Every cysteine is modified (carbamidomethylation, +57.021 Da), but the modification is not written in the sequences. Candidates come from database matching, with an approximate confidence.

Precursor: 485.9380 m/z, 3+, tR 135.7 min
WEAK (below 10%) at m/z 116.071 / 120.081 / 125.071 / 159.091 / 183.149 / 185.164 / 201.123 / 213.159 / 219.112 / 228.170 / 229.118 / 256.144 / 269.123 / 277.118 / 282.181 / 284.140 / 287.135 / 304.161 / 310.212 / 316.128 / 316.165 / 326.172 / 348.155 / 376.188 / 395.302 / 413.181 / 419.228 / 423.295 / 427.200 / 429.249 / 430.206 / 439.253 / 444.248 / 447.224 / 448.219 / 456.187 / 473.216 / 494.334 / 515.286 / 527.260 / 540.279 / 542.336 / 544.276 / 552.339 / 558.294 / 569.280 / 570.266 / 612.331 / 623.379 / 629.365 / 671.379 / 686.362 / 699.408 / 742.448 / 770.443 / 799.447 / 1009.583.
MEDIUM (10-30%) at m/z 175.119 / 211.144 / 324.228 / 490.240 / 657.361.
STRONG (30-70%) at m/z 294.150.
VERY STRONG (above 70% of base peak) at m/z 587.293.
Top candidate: VEFAPLLVPWER
Est. probability: 0.99
Modifications: none | Calculated mass: 1454.7922 Da | Precursor mass error: -0.0 ppm | Organism: Mus musculus | Stretches of unproven order: V1-E2
What each peak is:
587.293  y4
294.150  y4++
490.240  y3
211.144  PL internal
175.119  y1
324.228  PLL internal
657.361  b6
686.362  y5
447.224  b4
376.188  b3
570.266  y4-NH3
229.118  b2
183.149  PL-CO internal
284.140  PW internal
799.447  y6
201.123  a2
544.276  b5
256.144  PW-CO internal
304.161  y2
423.295  PLLV internal
770.443  b7
120.081  Imm-F
282.181  APL internal
629.365  a6
473.216  y3-NH3
742.448  a7
413.181  PWE internal
348.155  EFA internal
419.228  a4
429.249  FAPL internal
569.280  y4-H2O
310.212  LVP internal
219.112  FA internal
159.091  Imm-W
287.135  y2-NH3
316.128  WE internal
1009.583  y8
316.165  FAP internal
185.164  LV-CO internal
213.159  LV internal
277.118  EF internal

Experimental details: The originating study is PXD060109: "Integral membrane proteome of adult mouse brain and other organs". Sampled organism(s): Mus musculus. Recorded for this sample: genotype: wild type; material: intestine; extract: integral membrane fraction (carbonate-extracted); time: adult. Proteins were digested with trypsin.